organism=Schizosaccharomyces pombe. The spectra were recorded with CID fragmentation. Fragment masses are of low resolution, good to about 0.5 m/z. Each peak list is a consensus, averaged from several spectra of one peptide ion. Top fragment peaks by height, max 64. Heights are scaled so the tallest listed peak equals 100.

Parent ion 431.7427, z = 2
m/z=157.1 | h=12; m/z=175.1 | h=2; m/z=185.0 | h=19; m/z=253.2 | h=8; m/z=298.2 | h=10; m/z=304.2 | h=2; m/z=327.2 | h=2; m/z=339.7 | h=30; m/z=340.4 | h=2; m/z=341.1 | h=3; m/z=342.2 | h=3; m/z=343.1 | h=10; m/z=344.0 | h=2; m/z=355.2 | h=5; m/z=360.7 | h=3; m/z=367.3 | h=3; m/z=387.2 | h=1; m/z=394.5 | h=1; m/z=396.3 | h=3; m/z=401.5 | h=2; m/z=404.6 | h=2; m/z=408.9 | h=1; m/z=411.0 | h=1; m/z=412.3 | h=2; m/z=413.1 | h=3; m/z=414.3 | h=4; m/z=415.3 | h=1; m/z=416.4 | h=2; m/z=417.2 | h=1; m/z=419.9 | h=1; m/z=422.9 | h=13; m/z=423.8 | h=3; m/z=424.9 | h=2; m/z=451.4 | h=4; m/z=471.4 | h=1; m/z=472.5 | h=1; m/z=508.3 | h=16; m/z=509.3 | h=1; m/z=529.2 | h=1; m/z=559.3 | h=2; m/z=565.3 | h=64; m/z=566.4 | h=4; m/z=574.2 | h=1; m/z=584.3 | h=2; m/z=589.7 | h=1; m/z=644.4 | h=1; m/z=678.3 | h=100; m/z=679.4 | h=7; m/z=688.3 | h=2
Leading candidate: ALLGGFER
Reliability: 0.99
Modified residues: none; Elemental formula: C39H63N11O11; Calculated monoisotopic mass: 861.4709 Da; Intensity explained: 77%; Bond coverage: 5 of 7; From protein: Probable eukaryotic translation initiation factor 5 (tif5, Q09689)
Ions assigned: 678.3 y6; 565.3 y5; 339.7 y6++; 185.0 b2; 508.3 y4; 422.9 precursor-H2O++; 157.1 a2 or y1-H2O; 298.2 b3; 679.4 y6 13C; 355.2 b4; 566.4 y5 13C; 396.3 y7++; 412.3 b5; 509.3 y4 13C